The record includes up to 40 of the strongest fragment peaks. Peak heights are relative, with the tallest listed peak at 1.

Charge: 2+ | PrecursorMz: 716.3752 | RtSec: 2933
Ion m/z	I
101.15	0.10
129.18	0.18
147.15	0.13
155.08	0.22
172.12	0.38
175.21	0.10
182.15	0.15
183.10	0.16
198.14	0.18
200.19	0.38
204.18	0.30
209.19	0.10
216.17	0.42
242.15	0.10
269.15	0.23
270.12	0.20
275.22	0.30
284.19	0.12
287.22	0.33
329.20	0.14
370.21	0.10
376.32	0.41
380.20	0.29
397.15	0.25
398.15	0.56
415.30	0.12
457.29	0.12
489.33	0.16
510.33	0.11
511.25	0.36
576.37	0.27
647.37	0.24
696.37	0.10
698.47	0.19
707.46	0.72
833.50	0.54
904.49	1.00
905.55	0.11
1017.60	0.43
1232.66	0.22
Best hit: QASQLADAASLTAGK
Certainty: 0.99
Modified residues: none
Error: -0.5 ppm
Stretches of unproven order: Q1-A2, D7-A8
Peak annotations:
ion	m/z
a1	101.15
y1-H2O	129.18
y1	147.15
a2	172.12
b2-H2O	182.15
b2-NH3	183.10
b2	200.19
y2	204.18
b3-H2O	269.15
y3	275.22
b3	287.22
y4	376.32
b4-H2O	397.15
b4-NH3	398.15
b4	415.30
y5	489.33
b5-H2O	510.33
b5-NH3	511.25
y6	576.37
y7	647.37
b7-H2O	696.37
parent-H2O^2	707.46
y9	833.50
y10	904.49
y10 13C	905.55
y11	1017.60
y13	1232.66

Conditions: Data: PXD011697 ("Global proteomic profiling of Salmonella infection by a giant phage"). organism=Salmonella phage SPN3US. Experimental condition: material: cells; medium: M9CA medium with glucose. Enzyme: trypsin. Recorded on Orbitrap Fusion Lumos. MS2 resolution: low (0.5 m/z tolerance).